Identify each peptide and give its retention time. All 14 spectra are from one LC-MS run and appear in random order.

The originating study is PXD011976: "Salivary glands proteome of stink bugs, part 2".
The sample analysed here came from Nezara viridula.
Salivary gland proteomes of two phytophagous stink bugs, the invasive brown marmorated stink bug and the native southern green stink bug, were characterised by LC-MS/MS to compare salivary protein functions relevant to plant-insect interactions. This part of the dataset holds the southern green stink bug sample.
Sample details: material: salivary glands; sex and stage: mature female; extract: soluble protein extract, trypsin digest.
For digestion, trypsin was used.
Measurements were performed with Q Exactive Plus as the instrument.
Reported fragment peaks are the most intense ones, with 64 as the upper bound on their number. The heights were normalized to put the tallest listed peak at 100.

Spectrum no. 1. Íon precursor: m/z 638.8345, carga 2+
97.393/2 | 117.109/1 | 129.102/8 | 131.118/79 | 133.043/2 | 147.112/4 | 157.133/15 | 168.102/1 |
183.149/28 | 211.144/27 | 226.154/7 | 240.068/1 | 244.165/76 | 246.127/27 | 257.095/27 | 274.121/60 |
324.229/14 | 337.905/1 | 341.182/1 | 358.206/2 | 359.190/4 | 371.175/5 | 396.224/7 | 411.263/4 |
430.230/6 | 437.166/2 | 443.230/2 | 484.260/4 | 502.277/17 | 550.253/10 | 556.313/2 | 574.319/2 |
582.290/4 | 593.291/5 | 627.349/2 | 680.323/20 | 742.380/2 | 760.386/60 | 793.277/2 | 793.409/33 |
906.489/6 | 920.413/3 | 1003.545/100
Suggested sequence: LC(+57.02)PIISYADPK (firm)
Marked peaks: 1003.545: y9, 244.165: y2, 274.121: b2, 793.409: y7, 183.149: internal PI-CO, 246.127: a2, 211.144: internal PI, 680.323: y6, 502.277: y9 2+, 324.229: internal PII, 129.102: y1-H2O, 226.154: y2-H2O, 906.489: y8, 430.230: y4, 593.291: y5, 371.175: b3, 484.260: b4, 582.290: y10 2+, 359.190: y3, 147.112: y1, 411.263: internal PIIS, 574.319: internal PIISY, 437.166: internal SYAD, 133.043: C(cam) immonium, 341.182: y3-H2O
Eluted at 33.7 min

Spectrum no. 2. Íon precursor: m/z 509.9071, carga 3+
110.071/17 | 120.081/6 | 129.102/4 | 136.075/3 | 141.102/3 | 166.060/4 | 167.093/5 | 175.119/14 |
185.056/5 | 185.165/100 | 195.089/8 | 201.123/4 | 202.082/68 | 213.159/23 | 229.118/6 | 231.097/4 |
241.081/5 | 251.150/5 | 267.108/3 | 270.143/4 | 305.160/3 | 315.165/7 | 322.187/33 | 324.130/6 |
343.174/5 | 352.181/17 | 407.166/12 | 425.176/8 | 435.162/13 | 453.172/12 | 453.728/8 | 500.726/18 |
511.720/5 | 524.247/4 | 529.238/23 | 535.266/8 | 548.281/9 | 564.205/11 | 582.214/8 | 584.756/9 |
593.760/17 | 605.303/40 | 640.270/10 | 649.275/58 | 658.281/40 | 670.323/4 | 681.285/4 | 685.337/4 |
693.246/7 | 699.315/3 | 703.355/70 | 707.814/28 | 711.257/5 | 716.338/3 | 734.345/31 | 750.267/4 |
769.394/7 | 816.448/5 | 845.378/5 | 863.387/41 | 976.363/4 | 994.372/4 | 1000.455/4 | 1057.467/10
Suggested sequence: LVEEGHEEGPEFR (firm)
Marked peaks: 185.165: a2, 649.275: y11-H2O 2+, 863.387: y7, 658.281: y11 2+, 605.303: y5, 322.187: y2, 734.345: y6, 707.814: y12 2+, 529.238: y9 2+, 213.159: b2, 500.726: y8 2+, 593.760: y10 2+, 110.071: H immonium, 175.119: y1, 453.172: internal EEGH, 1057.467: y9, 548.281: y4, 584.756: y10-H2O 2+, 195.089: internal GH, 120.081: F immonium, 229.118: internal VE, 324.130: internal EGH, 845.378: y7-H2O, 167.093: internal GH-CO, 201.123: internal VE-CO, 1000.455: y8, 267.108: internal HE, 716.338: y6-H2O, 305.160: y2-NH3
Eluted at 19.5 min

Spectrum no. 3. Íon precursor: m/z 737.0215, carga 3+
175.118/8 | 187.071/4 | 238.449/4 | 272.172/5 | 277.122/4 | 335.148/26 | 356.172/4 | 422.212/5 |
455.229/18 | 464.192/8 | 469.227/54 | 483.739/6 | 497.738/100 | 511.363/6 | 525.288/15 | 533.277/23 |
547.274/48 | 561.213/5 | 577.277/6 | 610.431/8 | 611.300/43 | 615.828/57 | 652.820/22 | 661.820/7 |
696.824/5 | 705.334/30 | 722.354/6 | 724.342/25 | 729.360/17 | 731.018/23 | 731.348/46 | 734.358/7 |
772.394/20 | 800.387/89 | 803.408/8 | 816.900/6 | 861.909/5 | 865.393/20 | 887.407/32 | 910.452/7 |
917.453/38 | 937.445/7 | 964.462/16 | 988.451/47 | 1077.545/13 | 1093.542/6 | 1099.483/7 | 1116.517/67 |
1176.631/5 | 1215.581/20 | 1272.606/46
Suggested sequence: REELNSAHGVQTYFIEC(+57.02)R (firm)
Marked peaks: 497.738: b9 2+, 800.387: b7, 1116.517: y8, 469.227: b8 2+, 547.274: b10 2+, 988.451: y7, 1272.606: y10, 731.348: precursor-NH3 3+, 611.300: b11 2+, 887.407: y6, 705.334: y11 2+, 335.148: y2, 724.342: y5, 731.018: precursor-H2O 3+, 652.820: b12-H2O 2+, 772.394: a7, 1215.581: y9, 729.360: b6, 175.118: y1, 464.192: y3, 937.445: b8, 661.820: b12 2+, 734.358: b13-H2O 2+, 1099.483: y8-NH3, 816.900: b14 2+, 1093.542: b10, 577.277: y4, 696.824: y11-NH3 2+, 422.212: internal HGVQ, 356.172: b6-H2O 2+
Eluted at 29.4 min

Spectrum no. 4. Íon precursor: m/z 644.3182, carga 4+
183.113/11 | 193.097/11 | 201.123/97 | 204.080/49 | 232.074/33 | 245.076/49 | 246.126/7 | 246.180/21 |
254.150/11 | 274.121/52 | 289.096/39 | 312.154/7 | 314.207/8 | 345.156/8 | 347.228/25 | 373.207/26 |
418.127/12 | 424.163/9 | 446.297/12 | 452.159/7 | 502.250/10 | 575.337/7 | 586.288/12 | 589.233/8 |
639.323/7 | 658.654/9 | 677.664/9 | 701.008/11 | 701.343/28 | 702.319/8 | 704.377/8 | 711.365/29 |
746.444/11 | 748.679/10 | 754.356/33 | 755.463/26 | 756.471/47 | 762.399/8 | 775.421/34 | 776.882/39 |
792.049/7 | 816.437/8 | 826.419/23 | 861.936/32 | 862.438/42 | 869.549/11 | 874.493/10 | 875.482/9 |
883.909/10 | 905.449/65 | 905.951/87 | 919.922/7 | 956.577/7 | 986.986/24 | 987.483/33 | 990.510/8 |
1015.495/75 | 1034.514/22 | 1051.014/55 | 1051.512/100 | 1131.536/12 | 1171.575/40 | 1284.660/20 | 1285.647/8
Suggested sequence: SIIC(+57.02)AGYSAVMHIHC(+57.02)VAEEVTVK (firm)
Marked peaks: 1051.512: y19 2+ M+1, 201.123: b2, 905.951: y16 2+ M+1, 1015.495: y18 2+, 905.449: y16 2+, 1051.014: y19 2+, 274.121: internal IC(+57.02), 204.080: internal C(+57.02)A-CO, 862.438: y15 2+ M+1, 1171.575: y10, 289.096: internal C(+57.02)AG, 776.882: y13 2+, 775.421: y7, 232.074: internal C(+57.02)A, 987.483: y17 2+ M+1, 754.356: y20 3+, 861.936: y15 2+, 711.365: y12 2+, 701.343: y19 3+ M+1, 347.228: y3, 986.986: y17 2+, 826.419: y14 2+, 1034.514: y9, 246.180: y2, 1284.660: y11, 586.288: y10 2+, 446.297: y4, 701.008: y19 3+, 183.113: b2-H2O, 874.493: y8, 345.156: internal IC(+57.02)A, 314.207: b3, 704.377: y6, 792.049: y21 3+, 246.126: internal IC(+57.02)-CO, 452.159: internal C(+57.02)AGY, 575.337: y5
Eluted at 50.6 min

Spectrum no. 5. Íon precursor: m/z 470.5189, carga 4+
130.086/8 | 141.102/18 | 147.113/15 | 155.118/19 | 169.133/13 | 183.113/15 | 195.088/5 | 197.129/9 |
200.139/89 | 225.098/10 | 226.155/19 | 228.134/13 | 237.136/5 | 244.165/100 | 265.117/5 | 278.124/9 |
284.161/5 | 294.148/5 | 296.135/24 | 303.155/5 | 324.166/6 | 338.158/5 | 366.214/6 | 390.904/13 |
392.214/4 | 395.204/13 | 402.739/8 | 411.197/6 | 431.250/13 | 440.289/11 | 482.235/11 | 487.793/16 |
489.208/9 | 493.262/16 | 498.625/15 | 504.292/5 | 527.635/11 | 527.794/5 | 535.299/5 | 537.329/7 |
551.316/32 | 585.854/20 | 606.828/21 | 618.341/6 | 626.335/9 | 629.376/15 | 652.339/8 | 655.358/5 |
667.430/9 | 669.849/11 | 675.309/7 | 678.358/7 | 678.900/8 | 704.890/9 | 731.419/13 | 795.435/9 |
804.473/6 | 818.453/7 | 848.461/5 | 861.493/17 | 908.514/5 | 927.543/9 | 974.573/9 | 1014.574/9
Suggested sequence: NIASHVSPVIGHVQPVPK (firm)
Marked peaks: 244.165: y2, 200.139: a2, 551.316: y16 3+, 296.135: internal ASH, 606.828: b12 2+, 585.854: y11 2+, 226.155: y2-H2O, 861.493: y8, 487.793: y9 2+, 498.625: y14 3+, 147.113: y1, 629.376: y12 2+, 228.134: b2, 169.133: internal PV-CO, 431.250: y8 2+, 390.904: y11 3+, 395.204: internal ASHV, 440.289: y4, 527.635: y15 3+, 225.098: internal SH, 197.129: internal PV, 974.573: y9, 278.124: internal ASH-H2O, 402.739: y7 2+, 130.086: y1-NH3, 678.900: y13 2+, 818.453: b16 2+, 537.329: y10 2+, 324.166: internal SHV, 804.473: y7, 411.197: internal SHVS, 504.292: internal PVIGH, 284.161: internal VSP, 237.136: internal HV, 195.088: internal GH, 303.155: b6-NH3 2+
Eluted at 26.1 min

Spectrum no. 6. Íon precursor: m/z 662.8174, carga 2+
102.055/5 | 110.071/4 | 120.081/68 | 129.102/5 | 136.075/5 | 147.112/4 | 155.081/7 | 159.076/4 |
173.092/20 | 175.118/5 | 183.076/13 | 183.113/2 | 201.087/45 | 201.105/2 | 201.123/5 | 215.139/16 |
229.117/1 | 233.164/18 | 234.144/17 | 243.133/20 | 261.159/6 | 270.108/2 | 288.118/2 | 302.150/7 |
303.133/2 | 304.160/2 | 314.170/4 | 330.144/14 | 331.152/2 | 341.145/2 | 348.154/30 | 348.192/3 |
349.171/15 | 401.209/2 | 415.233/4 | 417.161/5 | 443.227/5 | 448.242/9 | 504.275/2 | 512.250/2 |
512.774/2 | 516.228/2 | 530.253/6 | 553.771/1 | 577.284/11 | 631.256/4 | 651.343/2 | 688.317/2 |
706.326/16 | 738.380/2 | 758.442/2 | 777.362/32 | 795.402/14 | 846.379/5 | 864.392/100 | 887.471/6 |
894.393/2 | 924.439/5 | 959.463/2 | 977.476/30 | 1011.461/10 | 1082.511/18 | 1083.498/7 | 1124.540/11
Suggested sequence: EAFLSAEEVDSK (firm)
Marked peaks: 864.392: y8, 120.081: F immonium, 201.087: b2, 777.362: y7, 977.476: y9, 348.154: b3, 173.092: a2, 233.164: internal FL-CO, 234.144: y2, 706.326: y6, 349.171: y3, 330.144: b3-H2O, 183.076: b2-H2O, 1124.540: y10, 577.284: y5, 448.242: y4, 261.159: internal FL, 417.161: internal SAEE, 443.227: b4-H2O, 129.102: y1-H2O, 846.379: y8-H2O, 102.055: a1, 201.123: internal LS, 147.112: y1, 159.076: internal SA, 348.192: internal FLS, 688.317: y6-H2O, 288.118: internal SAE, 183.113: internal LS-H2O, 959.463: y9-H2O, 270.108: internal SAE-H2O, 229.117: internal EV, 553.771: y10-H2O 2+
Eluted at 27.6 min

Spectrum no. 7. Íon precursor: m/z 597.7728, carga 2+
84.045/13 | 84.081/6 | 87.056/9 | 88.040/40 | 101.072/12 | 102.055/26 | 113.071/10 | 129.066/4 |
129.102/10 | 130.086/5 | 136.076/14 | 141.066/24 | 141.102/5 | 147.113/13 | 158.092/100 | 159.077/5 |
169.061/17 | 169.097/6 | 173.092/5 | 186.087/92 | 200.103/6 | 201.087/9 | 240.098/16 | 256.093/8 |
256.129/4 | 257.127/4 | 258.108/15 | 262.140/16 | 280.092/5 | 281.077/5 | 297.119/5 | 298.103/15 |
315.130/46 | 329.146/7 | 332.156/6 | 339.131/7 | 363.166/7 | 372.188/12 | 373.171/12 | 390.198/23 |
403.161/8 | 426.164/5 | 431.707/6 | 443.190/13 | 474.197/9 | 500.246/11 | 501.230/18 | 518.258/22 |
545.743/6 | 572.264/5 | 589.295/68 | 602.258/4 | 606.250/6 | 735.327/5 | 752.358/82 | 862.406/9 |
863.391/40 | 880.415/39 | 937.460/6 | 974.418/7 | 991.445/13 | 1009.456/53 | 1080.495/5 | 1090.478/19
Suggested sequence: NAEQYAQQDK (firm)
Marked peaks: 158.092: a2, 186.087: b2, 752.358: y6, 589.295: y5, 1009.456: y8, 315.130: b3, 88.040: D immonium, 863.391: y7-NH3, 880.415: y7, 102.055: E immonium, 390.198: y3, 518.258: y4, 501.230: y4-NH3, 169.061: b2-NH3, 240.098: internal EQ-H2O, 262.140: y2, 298.103: b3-NH3, 258.108: internal EQ, 136.076: Y immonium, 147.113: y1, 84.045: E-H2O immonium, 991.445: y8-H2O, 443.190: b4, 373.171: y3-NH3, 101.072: Q immonium, 372.188: y3-H2O, 500.246: y4-H2O, 129.102: y1-H2O, 201.087: internal AE, 862.406: y7-H2O, 87.056: a1, 363.166: internal QYA, 329.146: internal AEQ, 606.250: b5, 431.707: y7-H2O 2+, 84.081: K-NH3 immonium, 200.103: internal AQ, 426.164: b4-NH3, 572.264: y5-NH3, 297.119: b3-H2O, 1080.495: y9, 173.092: internal AE-CO, 735.327: y6-NH3, 130.086: y1-NH3
Eluted at 12.3 min

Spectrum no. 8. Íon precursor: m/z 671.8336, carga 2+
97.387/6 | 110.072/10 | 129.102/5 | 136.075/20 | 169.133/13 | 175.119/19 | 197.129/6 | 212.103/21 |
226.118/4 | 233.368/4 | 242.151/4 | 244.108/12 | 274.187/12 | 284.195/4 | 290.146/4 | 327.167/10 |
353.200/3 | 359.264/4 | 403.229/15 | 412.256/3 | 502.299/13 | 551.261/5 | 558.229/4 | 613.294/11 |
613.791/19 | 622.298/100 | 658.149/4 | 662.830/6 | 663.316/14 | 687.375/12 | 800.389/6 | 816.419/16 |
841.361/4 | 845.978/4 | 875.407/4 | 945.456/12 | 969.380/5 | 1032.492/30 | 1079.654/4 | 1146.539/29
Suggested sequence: VPNSEENAVLDR (firm)
Marked peaks: 622.298: y11 2+, 1032.492: y9, 1146.539: y10, 212.103: internal PN, 613.791: y11-NH3 2+, 175.119: y1, 816.419: y7, 403.229: y3, 663.316: precursor-NH3 2+, 502.299: y4, 169.133: a2, 945.456: y8, 687.375: y6, 613.294: y11-H2O 2+, 197.129: b2, 662.830: precursor-H2O 2+, 290.146: y2, 284.195: internal AVL, 841.361: b8
Eluted at 20.4 min

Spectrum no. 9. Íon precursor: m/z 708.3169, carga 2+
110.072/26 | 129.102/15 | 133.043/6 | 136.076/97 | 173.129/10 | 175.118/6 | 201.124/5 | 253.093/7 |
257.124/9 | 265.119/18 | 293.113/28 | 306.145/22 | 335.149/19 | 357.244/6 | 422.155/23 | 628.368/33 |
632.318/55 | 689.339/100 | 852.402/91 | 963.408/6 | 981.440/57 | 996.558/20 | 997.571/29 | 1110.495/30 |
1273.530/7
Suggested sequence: AAYEEYGPSIC(+57.02)R (firm)
Marked peaks: 689.339: y6, 136.076: Y immonium, 852.402: y7, 981.440: y8, 632.318: y5, 1110.495: y9, 293.113: internal YE, 422.155: internal YEE, 306.145: b3, 335.149: y2, 265.119: internal YE-CO, 173.129: internal SI-CO, 175.118: y1, 133.043: C(cam) immonium, 201.124: internal SI
Eluted at 25.0 min

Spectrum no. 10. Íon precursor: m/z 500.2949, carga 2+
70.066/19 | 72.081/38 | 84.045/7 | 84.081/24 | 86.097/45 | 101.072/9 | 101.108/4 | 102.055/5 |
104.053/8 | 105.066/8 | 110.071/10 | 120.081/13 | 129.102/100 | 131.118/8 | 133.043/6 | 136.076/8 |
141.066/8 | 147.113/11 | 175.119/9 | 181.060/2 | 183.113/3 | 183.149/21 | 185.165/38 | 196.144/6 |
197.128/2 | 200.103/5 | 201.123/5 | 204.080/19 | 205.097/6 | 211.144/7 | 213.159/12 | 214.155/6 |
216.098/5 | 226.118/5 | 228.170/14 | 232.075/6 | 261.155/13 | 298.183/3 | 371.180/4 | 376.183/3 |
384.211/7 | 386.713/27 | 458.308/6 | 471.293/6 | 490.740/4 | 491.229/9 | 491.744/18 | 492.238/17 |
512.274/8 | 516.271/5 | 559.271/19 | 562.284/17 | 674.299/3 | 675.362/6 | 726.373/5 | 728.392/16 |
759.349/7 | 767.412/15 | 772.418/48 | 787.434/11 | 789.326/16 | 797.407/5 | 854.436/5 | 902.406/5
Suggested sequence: KVPISVDNK (firm)
Marked peaks: 129.102: y1-H2O, 772.418: y7, 86.097: L/I immonium, 72.081: V immonium, 386.713: y7 2+, 84.081: K-NH3 immonium, 70.066: P immonium, 562.284: y5, 228.170: b2, 261.155: y2, 147.113: y1, 512.274: internal PISVD, 211.144: b2-NH3, 675.362: y6, 101.108: a1, 376.183: y3
Probably mixed in: VLDDPEDAK (2+, m/z 501.24): 213.159: b2, 559.271: y5, 674.299: y6, 789.326: y7, 902.406: y8
Eluted at 15.5 min

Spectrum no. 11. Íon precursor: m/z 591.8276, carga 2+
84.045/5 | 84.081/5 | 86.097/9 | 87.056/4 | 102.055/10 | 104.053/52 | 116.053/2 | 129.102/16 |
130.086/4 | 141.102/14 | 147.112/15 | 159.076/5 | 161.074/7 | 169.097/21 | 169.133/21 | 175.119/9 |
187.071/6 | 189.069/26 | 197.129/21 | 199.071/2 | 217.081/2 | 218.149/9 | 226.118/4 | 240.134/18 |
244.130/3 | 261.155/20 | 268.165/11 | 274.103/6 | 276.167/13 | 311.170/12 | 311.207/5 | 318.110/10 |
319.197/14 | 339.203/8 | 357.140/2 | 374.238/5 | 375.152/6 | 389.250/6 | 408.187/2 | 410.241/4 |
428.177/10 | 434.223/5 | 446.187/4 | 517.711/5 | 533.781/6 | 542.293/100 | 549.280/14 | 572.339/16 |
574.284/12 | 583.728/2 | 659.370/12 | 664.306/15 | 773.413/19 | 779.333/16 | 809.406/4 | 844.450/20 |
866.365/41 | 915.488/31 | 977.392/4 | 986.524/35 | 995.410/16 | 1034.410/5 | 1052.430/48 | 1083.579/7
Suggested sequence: VPAAANSPTINK (firm)
Marked peaks: 542.293: y11 2+, 986.524: y10, 915.488: y9, 197.129: b2, 169.097: internal PA, 169.133: a2, 261.155: y2, 844.450: y8, 773.413: y7, 240.134: internal PAA, 572.339: y5, 129.102: y1-H2O, 147.112: y1, 141.102: internal PA-CO, 311.170: internal PAAA, 659.370: y6, 268.165: b3, 86.097: L/I immonium, 339.203: b4, 1083.579: y11, 533.781: y11-NH3 2+, 311.207: a4, 374.238: y3, 84.081: K-NH3 immonium, 87.056: N immonium, 130.086: y1-NH3, 410.241: b5, 809.406: b9, 244.130: y2-NH3
Probably mixed in: MGESDDC(+57.02)ITR (2+, m/z 592.24): 175.119: y1, 189.069: b2, 276.167: y2, 318.110: b3, 389.250: y3, 549.280: y4, 664.306: y5, 779.333: y6, 866.365: y7, 995.410: y8, 1052.430: y9
Eluted at 15.6 min

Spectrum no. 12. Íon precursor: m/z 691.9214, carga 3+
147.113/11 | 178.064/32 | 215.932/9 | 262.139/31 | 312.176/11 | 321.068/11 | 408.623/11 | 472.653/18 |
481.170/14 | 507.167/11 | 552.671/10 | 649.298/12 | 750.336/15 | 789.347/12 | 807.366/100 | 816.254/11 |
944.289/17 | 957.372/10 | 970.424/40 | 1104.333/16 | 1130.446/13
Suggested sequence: C(+57.02)C(+57.02)NEHDQC(+57.02)YGTC(+57.02)NIDK (firm)
Marked peaks: 807.366: y7, 970.424: y8, 262.139: y2, 472.653: b7 2+, 944.289: b7, 1104.333: b8, 750.336: y6, 1130.446: y9, 649.298: y5, 789.347: y7-H2O, 816.254: b6, 321.068: b2, 147.113: y1, 408.623: b6 2+, 552.671: b8 2+, 957.372: y15 2+
Eluted at 14.7 min

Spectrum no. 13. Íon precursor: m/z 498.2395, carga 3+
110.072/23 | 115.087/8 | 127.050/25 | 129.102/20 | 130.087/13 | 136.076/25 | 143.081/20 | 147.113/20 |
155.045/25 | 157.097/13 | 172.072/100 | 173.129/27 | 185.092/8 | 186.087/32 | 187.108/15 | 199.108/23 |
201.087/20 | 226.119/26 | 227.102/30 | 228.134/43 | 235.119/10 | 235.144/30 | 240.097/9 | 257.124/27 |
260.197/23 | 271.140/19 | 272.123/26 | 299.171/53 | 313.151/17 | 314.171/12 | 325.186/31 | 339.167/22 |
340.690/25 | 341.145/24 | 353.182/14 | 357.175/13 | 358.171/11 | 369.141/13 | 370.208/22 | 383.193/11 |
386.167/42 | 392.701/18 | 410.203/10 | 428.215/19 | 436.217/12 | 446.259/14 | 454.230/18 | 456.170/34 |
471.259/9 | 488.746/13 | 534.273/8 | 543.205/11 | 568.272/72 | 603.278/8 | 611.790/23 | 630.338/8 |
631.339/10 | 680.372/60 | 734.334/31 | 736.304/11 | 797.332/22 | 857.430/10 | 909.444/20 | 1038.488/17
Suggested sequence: GNVSPENDPHGELK (firm)
Marked peaks: 172.072: b2, 568.272: y10 2+, 680.372: y6, 456.170: internal PEND, 155.045: b2-NH3, 340.690: y6 2+, 341.145: b4-NH3, 260.197: y2, 110.072: H immonium, 611.790: y11 2+, 909.444: y8, 129.102: y1-H2O, 147.113: y1, 271.140: b3, 1038.488: y9, 446.259: y4, 130.087: y1-NH3, 358.171: b4, 603.278: y11-NH3 2+
Eluted at 13.8 min

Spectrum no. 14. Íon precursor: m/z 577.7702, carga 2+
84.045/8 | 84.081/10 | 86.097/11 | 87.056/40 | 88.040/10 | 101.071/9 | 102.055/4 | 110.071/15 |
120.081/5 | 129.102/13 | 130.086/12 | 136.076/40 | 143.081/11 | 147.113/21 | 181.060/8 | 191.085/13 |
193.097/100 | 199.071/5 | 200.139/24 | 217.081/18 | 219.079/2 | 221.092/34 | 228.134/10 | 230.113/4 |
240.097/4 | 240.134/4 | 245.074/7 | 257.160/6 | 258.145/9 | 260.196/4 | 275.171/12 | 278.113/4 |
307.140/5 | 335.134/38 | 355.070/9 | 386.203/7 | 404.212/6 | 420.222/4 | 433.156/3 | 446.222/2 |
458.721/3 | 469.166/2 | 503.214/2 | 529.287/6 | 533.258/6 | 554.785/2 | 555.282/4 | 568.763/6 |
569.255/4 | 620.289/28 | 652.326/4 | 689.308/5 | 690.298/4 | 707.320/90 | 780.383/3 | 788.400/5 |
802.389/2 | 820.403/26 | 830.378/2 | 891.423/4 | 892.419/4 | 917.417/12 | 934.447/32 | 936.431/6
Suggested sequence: GYNLSSEEQK (firm)
Marked peaks: 193.097: a2, 707.320: y6, 87.056: N immonium, 136.076: Y immonium, 335.134: b3, 221.092: b2, 934.447: y8, 620.289: y5, 820.403: y7, 200.139: internal NL-CO, 147.113: y1, 217.081: internal SE, 129.102: y1-H2O, 917.417: y8-NH3, 275.171: y2, 130.086: y1-NH3, 86.097: L/I immonium, 84.081: K-NH3 immonium, 228.134: internal NL, 258.145: y2-NH3, 101.071: Q immonium, 84.045: E-H2O immonium, 386.203: y3-H2O, 257.160: y2-H2O, 533.258: y4, 404.212: y3, 568.763: precursor-H2O 2+, 307.140: a3, 199.071: internal SE-H2O, 689.308: y6-H2O, 690.298: y6-NH3, 102.055: E immonium, 569.255: precursor-NH3 2+, 278.113: internal YN, 433.156: internal SSEE, 458.721: y8-H2O 2+, 802.389: y7-H2O
Eluted at 16.1 min